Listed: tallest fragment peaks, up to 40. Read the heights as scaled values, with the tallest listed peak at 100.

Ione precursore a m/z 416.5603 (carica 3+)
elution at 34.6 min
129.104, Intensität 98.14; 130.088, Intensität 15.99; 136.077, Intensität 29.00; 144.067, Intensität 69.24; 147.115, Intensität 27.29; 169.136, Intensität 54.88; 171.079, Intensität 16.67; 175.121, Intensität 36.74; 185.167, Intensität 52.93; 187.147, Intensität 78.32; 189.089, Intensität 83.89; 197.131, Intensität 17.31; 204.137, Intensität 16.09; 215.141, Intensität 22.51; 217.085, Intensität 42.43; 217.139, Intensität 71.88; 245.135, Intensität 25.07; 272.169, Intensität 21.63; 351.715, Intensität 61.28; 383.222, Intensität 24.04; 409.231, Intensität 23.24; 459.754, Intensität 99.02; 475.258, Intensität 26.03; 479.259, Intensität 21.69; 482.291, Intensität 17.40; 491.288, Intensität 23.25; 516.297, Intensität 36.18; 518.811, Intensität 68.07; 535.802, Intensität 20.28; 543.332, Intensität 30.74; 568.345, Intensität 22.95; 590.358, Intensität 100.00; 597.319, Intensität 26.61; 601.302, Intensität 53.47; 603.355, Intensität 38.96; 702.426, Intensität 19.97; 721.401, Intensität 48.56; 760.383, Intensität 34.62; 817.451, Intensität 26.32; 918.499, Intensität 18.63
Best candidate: DTITDVKDNVK 0.99
PTMs: none
Theoretical neutral mass: 1246.6405 Da
Mass error: +14.9 ppm
Explained intensity: 38%
Precursor neutral mass: 1246.659 Da
Order not fixed by the main ion series: D1-T2, D8-V10
Peak identities: 147.115 = y1 | 475.258 = y4 | 603.355 = y5 | 702.426 = y6 | 351.715 = y6++ | 817.451 = y7 | 409.231 = y7++ | 918.499 = y8 | 459.754 = y8++ | 516.297 = y9++ | 217.085 = b2 | 129.104 = y1-H2O | 130.088 = y1-NH3 | 189.089 = a2

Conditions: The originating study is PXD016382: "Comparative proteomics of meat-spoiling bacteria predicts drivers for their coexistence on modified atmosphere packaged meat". Recorded for this sample: material: bacterial cells; medium: meat simulation medium; time: exponential growth phase. Proteolysis was carried out with trypsin. Spectra were acquired by HCD fragmentation; the instrument was Q Exactive HF-X.